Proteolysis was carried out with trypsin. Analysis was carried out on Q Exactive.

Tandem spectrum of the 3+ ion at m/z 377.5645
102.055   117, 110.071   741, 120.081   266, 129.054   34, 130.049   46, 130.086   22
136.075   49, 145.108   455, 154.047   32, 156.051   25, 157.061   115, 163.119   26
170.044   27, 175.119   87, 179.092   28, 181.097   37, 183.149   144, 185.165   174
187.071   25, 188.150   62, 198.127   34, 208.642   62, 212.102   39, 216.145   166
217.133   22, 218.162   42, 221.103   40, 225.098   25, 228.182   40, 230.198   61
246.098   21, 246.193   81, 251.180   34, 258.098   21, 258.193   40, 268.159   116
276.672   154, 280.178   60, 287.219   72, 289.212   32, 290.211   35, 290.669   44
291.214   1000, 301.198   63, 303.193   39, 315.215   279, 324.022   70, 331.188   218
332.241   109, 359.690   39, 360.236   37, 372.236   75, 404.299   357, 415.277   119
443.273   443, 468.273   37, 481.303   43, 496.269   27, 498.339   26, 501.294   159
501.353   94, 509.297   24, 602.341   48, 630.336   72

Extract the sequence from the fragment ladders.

Precursor record: m/z 377.5645 | charge 3+ | neutral mass 1129.672 Da.

y-ion ladder, read starting at the C-terminus, from H2O plus a proton (19.018):
y1 291.214: +272.196 = K(+144.10)
y2 404.299: +113.085 = L/I
y3 501.353: +97.054 = P
The whole peptide (MH+) lies 629.33 above the last y ion, matching an open gap

Reading the b ions from the N-terminus, with a proton (1.007) as the start:
b1 331.188: +330.181 = W with the terminal +144.10
b3 501.294: +170.106 = maybe A + V, or G + L/I; order not shown
b4 630.336: +129.042 = E
From the last b ion up to MH+ less water: 482.33 = an open gap

The steps fix (itraq4)-W[170.106 Da]EPLK(itraq4), where a mass stands for residues that they leave open. L is written for L/I.

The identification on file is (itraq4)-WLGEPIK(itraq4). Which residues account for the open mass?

170.106 Da is LG, whose residues add up to 170.106.
Its calculated mass is 1129.674 Da, and the precursor gives 1129.672.

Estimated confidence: 90%
Fragment ions: 291.214 is y1, 404.299 is y2, 501.353 is y3, 251.180 is y3^2, 331.188 is b1, 501.294 is b3, 630.336 is b4, 303.193 is a1, 602.341 is a4, 102.055 is imm(E), 145.108 is cleaved tag